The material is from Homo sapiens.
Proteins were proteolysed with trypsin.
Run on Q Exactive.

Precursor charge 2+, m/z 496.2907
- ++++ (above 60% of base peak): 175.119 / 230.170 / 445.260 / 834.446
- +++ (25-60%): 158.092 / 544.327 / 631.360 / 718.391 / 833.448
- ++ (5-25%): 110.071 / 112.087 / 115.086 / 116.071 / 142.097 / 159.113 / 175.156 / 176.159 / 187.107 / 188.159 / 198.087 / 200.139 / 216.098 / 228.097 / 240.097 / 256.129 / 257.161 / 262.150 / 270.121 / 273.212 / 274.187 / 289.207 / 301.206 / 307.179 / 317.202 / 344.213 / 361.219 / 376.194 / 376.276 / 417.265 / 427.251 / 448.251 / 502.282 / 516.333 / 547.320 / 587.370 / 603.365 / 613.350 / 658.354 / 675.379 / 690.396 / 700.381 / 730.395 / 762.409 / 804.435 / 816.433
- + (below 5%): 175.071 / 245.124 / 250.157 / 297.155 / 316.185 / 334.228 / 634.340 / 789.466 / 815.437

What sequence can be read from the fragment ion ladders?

The precursor ion at m/z 496.2907 carries charge 2+, so its neutral mass is 990.567 Da.

The y series is read from the C-terminus and starts from water plus a proton (19.018):
y1 175.119: +156.101 = R
y2 274.187: +99.068 = V
y3 361.219: +87.032 = S
y4 448.251: +87.032 = S
y5 547.320: +99.069 = V
y6 675.379: +128.059 = Q
Between the last y ion and the whole peptide (MH+): 316.20 = S with the terminal +229.16

The b series goes from the N-terminus, and its starting value is a proton (1.007):
b1 317.202: +316.195 = S with the terminal +229.16
b2 445.260: +128.058 = Q
b3 544.327: +99.067 = V
b4 631.360: +87.033 = S
b5 718.391: +87.031 = S
Final b -> MH+ less water: 255.17 = a gap, perhaps R + V

Peptide matched to the spectrum: (+229.16)-SQVSSVR, computed mass 990.566 Da.

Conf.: almost certain
Interpreted peaks: 112.087 -> immonium R-NH3, 158.092 -> y1-NH3+, 159.113 -> internal VS-CO, 175.071 -> internal SS, 175.119 -> y1+, 187.107 -> internal VS, 230.170 -> whole tag, 257.161 -> y2-NH3+, 274.187 -> y2+, 289.207 -> a1+, 317.202 -> b1+, 361.219 -> y3+, 417.265 -> a2+, 427.251 -> b2-H2O+, 445.260 -> b2+, 448.251 -> y4+, 516.333 -> a3+, 544.327 -> b3+, 547.320 -> y5+, 603.365 -> a4+, 613.350 -> b4-H2O+, 631.360 -> b4+, 658.354 -> y6-NH3+, 675.379 -> y6+, 690.396 -> a5+, 700.381 -> b5-H2O+, 718.391 -> b5+